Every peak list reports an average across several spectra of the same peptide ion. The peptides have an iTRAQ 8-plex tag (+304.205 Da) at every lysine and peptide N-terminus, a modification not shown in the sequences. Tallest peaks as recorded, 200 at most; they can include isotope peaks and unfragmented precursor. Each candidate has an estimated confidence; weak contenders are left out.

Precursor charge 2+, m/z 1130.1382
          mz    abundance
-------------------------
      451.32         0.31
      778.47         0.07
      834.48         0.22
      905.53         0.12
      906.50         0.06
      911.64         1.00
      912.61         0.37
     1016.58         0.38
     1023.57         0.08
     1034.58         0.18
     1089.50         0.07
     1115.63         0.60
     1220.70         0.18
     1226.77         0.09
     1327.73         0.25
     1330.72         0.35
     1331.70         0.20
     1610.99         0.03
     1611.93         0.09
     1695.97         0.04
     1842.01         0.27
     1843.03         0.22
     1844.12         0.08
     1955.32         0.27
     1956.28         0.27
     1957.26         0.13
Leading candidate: ITEEGVTVSQPYSLK (prob. 99%)
PTMs: only the fixed ones
Molecular formula: C87[13C]14H167N23[15N]2O32
Calculated monoisotopic mass: 2258.2619 Da
Explained intensity: 73%
Bonds covered: 8 of 14
Protein: Proteasome subunit beta type-4 (PBG1, Q7DLR9)
Order not fixed by the main ion series: T2-E3, E4-G5, V6-T7, V8-S9, P11-S13
Peak assignments:
- y_1, 451.32
- y_5, 911.64
- y_12, 1611.93
- y_14, 1842.01
- b_5, 834.48
- b_7, 1034.58
- b_9, 1220.70
- b_13, 1695.97
- b_7-H2O, 1016.58
- b_8-H2O, 1115.63
- b_10-H2O, 1330.72
- a_6, 905.53
- y_5 13C, 912.61
- y_14 13C, 1843.03

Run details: The sample was taken from Arabidopsis thaliana. The experiment used CID for fragmentation. Fragment tolerance: 0.5 m/z.